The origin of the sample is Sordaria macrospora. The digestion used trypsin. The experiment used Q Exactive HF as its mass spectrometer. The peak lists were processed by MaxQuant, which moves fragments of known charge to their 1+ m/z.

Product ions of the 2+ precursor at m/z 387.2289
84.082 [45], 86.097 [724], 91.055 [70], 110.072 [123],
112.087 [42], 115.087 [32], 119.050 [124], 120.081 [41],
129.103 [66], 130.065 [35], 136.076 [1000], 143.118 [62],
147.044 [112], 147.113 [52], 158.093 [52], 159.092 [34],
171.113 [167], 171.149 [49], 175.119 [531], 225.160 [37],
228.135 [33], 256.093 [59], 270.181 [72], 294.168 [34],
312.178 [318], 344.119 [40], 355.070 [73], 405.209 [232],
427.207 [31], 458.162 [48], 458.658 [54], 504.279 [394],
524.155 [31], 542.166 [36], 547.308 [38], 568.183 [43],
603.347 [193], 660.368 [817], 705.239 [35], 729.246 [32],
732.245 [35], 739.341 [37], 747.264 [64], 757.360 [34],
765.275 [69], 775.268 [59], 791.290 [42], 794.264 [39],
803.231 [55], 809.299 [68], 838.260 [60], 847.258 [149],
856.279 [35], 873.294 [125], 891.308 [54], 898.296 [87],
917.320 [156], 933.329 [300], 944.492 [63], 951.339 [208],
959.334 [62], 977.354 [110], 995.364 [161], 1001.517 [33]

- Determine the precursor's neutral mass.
  772.443 Da, the result of (m/z minus 1.00728) times 2.

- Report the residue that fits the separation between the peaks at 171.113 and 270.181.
  Gap of 99.068 observed, consistent with residue mass 99.068 for valine (V).

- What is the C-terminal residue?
  Arginine, i.e. R.

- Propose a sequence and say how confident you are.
  IGVVTER
Match probability: 99%
Next best: n/a

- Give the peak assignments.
  y6	660.368
Imm-L/I	86.097
y1	175.119
y4	504.279
y3	405.209
y5	603.347
b2	171.113
b3	270.181
a2	143.118
y1-NH3	158.093
Imm-R-NH3	112.087

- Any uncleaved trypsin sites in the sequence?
  Count: 0.

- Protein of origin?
  Porphobilinogen deaminase (SMACR_07975, A0A8S8ZMP3), residues 97 to 103.